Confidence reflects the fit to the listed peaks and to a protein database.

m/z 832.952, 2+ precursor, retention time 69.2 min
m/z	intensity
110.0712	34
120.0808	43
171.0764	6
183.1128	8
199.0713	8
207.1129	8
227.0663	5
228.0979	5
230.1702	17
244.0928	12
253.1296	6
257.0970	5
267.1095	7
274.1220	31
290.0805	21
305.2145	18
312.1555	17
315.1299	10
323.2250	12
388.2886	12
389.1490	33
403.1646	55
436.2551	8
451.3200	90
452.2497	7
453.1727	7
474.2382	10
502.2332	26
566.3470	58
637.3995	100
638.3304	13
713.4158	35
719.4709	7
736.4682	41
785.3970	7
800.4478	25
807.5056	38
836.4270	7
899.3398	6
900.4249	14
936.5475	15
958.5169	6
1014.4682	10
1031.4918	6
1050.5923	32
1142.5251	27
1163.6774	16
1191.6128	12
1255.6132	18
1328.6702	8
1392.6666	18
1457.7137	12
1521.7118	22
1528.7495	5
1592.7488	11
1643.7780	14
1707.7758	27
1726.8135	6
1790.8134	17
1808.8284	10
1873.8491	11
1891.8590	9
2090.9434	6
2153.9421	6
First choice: IC(+57.02)EVINEAVWK(+304.21) [secure, 99%]
PTMs: carbamidomethylation on C2 and a TMTpro tag on K11; Chemical formula: C69[13C]7H122N16[15N]2O21S; Theoretical neutral mass: 1663.8928 Da; Cleavages seen: 9 of 10; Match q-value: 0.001; Protein match: Tripeptidyl-peptidase 2 (Tpp2, Q64560); Position in protein: 341-351; Taxon: Rattus norvegicus; Residues whose order the peaks leave open: I1-C2
Fragment assignments:
  637.3995 y2
  451.3200 y1
  403.1646 b3
  736.4682 y3
  807.5056 y4
  389.1490 internal-C(+57.02)EV
  1050.5923 y6
  274.1220 b2
  502.2332 b4
  305.2145 tag ion
  1163.6774 y7
  936.5475 y5
  315.1299 internal-NEA
  474.2382 a4

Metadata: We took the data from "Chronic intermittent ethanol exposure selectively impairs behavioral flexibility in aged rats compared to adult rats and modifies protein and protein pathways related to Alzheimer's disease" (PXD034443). Sampled organism(s): Rattus norvegicus. The sample: material: hippocampus; time: young adult (8 weeks old at start); tmt mix: ethanol gavage and water gavage rats; fraction: 21. Digestion was done with trypsin. Instrument used: Q Exactive HF.